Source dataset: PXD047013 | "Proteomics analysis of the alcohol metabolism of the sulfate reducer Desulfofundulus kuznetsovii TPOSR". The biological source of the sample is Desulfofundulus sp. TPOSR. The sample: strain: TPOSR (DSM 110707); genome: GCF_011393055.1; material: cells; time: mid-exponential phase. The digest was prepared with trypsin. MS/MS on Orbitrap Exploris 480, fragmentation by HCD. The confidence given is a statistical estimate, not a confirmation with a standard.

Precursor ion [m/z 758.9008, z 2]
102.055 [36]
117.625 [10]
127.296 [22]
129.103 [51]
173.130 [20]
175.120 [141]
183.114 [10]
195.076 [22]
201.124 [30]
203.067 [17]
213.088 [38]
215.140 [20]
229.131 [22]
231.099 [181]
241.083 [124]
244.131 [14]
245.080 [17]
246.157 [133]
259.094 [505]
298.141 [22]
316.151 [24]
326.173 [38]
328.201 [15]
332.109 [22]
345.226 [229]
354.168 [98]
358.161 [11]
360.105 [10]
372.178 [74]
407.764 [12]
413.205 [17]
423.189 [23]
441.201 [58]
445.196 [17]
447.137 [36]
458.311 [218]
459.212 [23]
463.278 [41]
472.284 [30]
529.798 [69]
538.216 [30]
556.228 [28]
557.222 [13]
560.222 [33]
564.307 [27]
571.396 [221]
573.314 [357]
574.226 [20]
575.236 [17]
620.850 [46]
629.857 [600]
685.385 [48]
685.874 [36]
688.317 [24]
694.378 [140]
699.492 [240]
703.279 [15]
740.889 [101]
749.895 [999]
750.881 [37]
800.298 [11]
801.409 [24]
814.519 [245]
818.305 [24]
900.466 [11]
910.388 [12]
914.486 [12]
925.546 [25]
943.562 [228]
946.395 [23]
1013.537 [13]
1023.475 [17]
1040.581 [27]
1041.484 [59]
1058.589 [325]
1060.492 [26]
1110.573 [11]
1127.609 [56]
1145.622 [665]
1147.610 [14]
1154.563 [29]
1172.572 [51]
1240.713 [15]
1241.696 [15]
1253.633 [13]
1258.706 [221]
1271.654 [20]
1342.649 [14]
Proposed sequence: EELSDEDKLIVAR [99%]
Modifications: none; Formula: C64H109N17O25; Theoretical neutral mass: 1515.7781 Da; Precursor mass error: +5.9 ppm; Cleavages seen: 12 of 12; Observed mass: 1515.787 Da; Residues the ladder does not order: none
Labelled peaks: a1 at 102.055; int(LS-CO) at 173.130; y1 at 175.120; int(LS-H2O) at 183.114; int(LS) at 201.124; int(SD) at 203.067; y2-NH3 at 229.131; a2 at 231.099; b2-H2O at 241.083; int(DK) at 244.131; int(DE) at 245.080; y2 at 246.157; b2 at 259.094; int(LSD-H2O) at 298.141; int(LSD) at 316.151; y3-NH3 at 328.201; int(SDE) at 332.109; y3 at 345.226; b3-H2O at 354.168; int(DED) at 360.105; b3 at 372.178; y7++ at 407.764; b4-H2O at 441.201; int(ELSD) at 445.196; int(SDED) at 447.137; y4 at 458.311; b4 at 459.212; y8-H2O++ at 463.278; y8++ at 472.284; y9++ at 529.798; b5-H2O at 556.228; y10-H2O++ at 564.307; y5 at 571.396; y10++ at 573.314; y11-H2O++ at 620.850; y11++ at 629.857; y12++ at 694.378; y6 at 699.492; b6 at 703.279; precursor-H2O++ at 749.895; b7-H2O at 800.298; y7 at 814.519; b7 at 818.305; y8-H2O at 925.546; y8 at 943.562; y9-H2O at 1040.581; b9-H2O at 1041.484; y9 at 1058.589; y10-H2O at 1127.609; y10 at 1145.622; b10-H2O at 1154.563; b10 at 1172.572; b11-H2O at 1253.633; y11 at 1258.706; b11 at 1271.654